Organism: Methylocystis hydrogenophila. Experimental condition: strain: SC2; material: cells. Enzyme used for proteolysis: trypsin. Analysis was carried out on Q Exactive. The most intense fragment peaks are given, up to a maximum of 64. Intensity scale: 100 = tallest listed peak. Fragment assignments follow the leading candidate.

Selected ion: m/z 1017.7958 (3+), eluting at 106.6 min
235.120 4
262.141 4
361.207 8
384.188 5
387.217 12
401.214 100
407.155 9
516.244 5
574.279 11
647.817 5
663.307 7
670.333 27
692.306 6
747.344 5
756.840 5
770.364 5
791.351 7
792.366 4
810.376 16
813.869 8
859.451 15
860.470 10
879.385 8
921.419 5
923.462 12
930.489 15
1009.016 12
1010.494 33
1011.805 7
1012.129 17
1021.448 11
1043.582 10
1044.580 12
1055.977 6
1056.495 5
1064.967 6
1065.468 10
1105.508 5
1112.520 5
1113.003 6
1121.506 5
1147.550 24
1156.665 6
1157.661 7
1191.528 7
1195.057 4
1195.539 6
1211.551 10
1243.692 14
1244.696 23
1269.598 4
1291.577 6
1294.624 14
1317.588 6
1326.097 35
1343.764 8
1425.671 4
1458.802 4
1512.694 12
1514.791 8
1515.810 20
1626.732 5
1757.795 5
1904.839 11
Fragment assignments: 401.214 -> y3 +PER, 516.244 -> y4 +D, 663.307 -> y5 +F, 810.376 -> y6 +F, 923.462 -> y7 +L, 1010.494 -> y8 +S, 1147.550 -> y9 +H, 574.279 -> y9^2+, 1294.624 -> y10 +F, 647.817 -> y10^2+, 1425.671 -> y11 +M, 770.364 -> y12^2+ +N, 1191.528 -> y20^2+, 387.217 -> b3 +VMR, 670.333 -> b6 +PGE, 1211.551 -> b11, 1512.694 -> b14 +TAE, 756.840 -> b14^2+, 1626.732 -> b15 +N, 813.869 -> b15^2+, 879.385 -> b16^2+ +M, 1904.839 -> b17 +F, 1021.448 -> b18^2+ +H, 1064.967 -> b19^2+ +S, 1121.506 -> b20^2+ +L, 1195.057 -> b21^2+ +F, 1326.097 -> b23^2+ +FD, 384.188 -> y3-17, 792.366 -> y6-18, 262.141 -> b5-18^2+, 1055.977 -> b19-18^2+, 1112.520 -> b20-18^2+, 1113.003 -> b20-17^2+, 1317.588 -> b23-17^2+, 1011.805 -> precursor-18^3+, 1012.129 -> precursor-17^3+, 1065.468 -> b19^2+ M+1
Plausible peptides: {"VMRPGEPPTMDTAENMFHSLFFDPER": 0.99}
Intensity explained: 66%
Backbone bonds with an ion: 13 of 25
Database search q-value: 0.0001
Protein: DNA-directed RNA polymerase subunit beta (rpoB, A0ABX6EIZ4)
Residues: 381-406
Observed mass: 3050.366 Da
Stretches of unproven order: V1-R3, P4-E6, P7-D11, T12-E14, P24-R26